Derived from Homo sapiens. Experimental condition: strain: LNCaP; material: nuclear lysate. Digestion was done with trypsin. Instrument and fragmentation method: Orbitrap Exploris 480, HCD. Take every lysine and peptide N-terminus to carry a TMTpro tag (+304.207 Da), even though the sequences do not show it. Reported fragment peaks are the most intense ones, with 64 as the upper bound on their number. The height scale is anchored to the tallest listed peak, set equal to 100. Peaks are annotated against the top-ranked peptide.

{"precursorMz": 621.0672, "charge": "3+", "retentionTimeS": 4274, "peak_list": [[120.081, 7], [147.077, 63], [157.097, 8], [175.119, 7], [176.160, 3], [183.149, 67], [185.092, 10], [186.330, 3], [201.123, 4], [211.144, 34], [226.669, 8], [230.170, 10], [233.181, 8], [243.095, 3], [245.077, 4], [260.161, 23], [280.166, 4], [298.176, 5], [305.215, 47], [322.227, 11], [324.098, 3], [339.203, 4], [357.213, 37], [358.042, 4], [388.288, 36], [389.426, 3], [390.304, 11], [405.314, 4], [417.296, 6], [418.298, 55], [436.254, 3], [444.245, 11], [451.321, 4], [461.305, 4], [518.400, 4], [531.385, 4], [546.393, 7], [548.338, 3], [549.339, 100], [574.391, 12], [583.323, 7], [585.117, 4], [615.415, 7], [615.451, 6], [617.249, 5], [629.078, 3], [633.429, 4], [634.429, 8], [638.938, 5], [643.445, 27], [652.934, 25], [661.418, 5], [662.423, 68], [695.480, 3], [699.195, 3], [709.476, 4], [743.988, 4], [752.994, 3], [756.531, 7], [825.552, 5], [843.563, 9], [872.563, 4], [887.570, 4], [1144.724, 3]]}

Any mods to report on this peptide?
None to report.

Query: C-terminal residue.
Q, glutamine.

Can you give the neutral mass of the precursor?
The calculation (m/z − 1.00728) × 3 returns 1860.180 Da.

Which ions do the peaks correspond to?
147.077 is y1; 157.097 is internal-SP-CO; 183.149 is internal-IP-CO; 185.092 is internal-SP; 201.123 is internal-IS; 211.144 is internal-IP; 260.161 is y2; 280.166 is internal-ISP-H2O; 298.176 is internal-ISP; 305.215 is whole tag; 339.203 is y3-H2O; 357.213 is y3; 390.304 is a1; 418.298 is b1; 444.245 is y4; 518.400 is internal-LK-CO; 546.393 is internal-LK; 549.339 is b2; 615.415 is internal-KIS-H2O; 633.429 is internal-KIS; 634.429 is a3; 643.445 is internal-PLK; 652.934 is b6^2+; 662.423 is b3; 709.476 is b7^2+; 743.988 is b8-H2O^2+; 752.994 is b8^2+; 756.531 is internal-IPLK; 843.563 is internal-PLKIS; 872.563 is b5

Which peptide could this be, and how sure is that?
IMIPLKISPLQ
Estimated confidence: 99%

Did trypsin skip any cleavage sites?
Total missed: 1 (after K6).

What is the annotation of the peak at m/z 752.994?
m/z 752.994 represents b8^2+, namely the first 8 residues (IMIPLKIS), charge 2+.

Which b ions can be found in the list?
b1, b2, b3, b5, b6, b7 and b8.

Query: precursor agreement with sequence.
m/z (calc) = 621.0662; error = +1.6 ppm.